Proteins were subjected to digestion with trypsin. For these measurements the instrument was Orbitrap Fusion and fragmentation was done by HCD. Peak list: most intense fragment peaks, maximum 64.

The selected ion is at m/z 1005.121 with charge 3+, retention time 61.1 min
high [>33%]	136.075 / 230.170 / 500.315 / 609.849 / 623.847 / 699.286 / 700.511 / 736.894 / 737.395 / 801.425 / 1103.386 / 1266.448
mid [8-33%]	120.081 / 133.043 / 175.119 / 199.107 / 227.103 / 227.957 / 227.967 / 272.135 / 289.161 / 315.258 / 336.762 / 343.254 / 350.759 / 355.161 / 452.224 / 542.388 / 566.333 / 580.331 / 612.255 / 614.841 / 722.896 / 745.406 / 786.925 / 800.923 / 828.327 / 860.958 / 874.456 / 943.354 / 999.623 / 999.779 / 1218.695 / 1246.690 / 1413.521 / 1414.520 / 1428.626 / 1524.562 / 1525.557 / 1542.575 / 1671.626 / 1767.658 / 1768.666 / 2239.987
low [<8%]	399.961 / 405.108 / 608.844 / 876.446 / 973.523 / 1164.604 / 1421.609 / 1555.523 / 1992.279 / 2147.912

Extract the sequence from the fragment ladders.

The precursor sits at m/z 1005.121 with charge 3+, so the neutral mass is 3012.341 Da.

Take water plus a proton (19.018) as the start and read the y series from the C-terminus:
y1 175.119: +156.101 = R
y2 289.161: +114.042 = N
y3 452.224: +163.063 = Y
y4 612.255: +160.031 = C(+57.02)
y5 699.286: +87.031 = S
y6 828.327: +129.041 = E
y7 943.354: +115.027 = D
y8 1103.386: +160.032 = C(+57.02)
y9 1266.448: +163.062 = Y
y10 1413.521: +147.073 = F
y? 1767.658: +354.137 = an unread stretch
Going from the last y ion to the whole peptide (MH+): 1245.69 = an unread stretch

We read the b series from the N-terminus, starting from a proton (1.007):
b1 343.254: +342.247 = L/I with the terminal +229.16
b2 700.511: +357.257 = K(+229.16)
b? 999.623: +299.112 = an unread stretch
b? 1246.690: +247.067 = maybe C(+57.02) + S; order not shown

These singly charged ions give only part of the sequence: [+229.1629]-LK[+229.1629][gap 299.112][gap 247.067][gap 354.137]FYC[+57.0215]DESC[+57.0215]YNR. L stands for leucine or isoleucine, which have the same mass.

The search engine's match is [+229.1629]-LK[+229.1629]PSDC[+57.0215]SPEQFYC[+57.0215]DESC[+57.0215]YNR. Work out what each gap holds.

299.112 = PSD (calculated 299.112)
247.067 = C[+57.0215]S (calculated 247.063)
354.137 = PEQ (calculated 354.154)
Its calculated mass is 3012.346 Da, and the precursor gives 3012.341.

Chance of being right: 0.99
Fragment matches: 500.315: b5²⁺ | 230.170: whole tag | 737.395: b9²⁺ isotope | 623.847: b7²⁺ | 1266.448: y9 | 1103.386: y8 | 700.511: b2 | 699.286: y5 | 136.075: immonium Y | 736.894: b9²⁺ | 801.425: b10²⁺ isotope | 580.331: b6²⁺ | 828.327: y6 | 1414.520: y10 isotope | 800.923: b10²⁺ | 1413.521: y10 | 355.161: internal PEQ | 175.119: y1 | 943.354: y7 | 999.623: b5 | 350.759: b2²⁺ | 452.224: y3 | 1768.666: y13 isotope | 874.456: b11²⁺ | 1246.690: b7 | 133.043: immonium C(cam) | 120.081: immonium F | 199.107: internal PE-CO | 343.254: b1 | 1218.695: a7 | 614.841: b7-H2O²⁺ | 289.161: y2 | 612.255: y4 | 227.103: internal PE | 1525.557: y11-NH3 isotope | 1767.658: y13 | 315.258: a1 | 1524.562: y11-NH3 | 272.135: y2-NH3 | 405.108: internal C[+57.0215]DE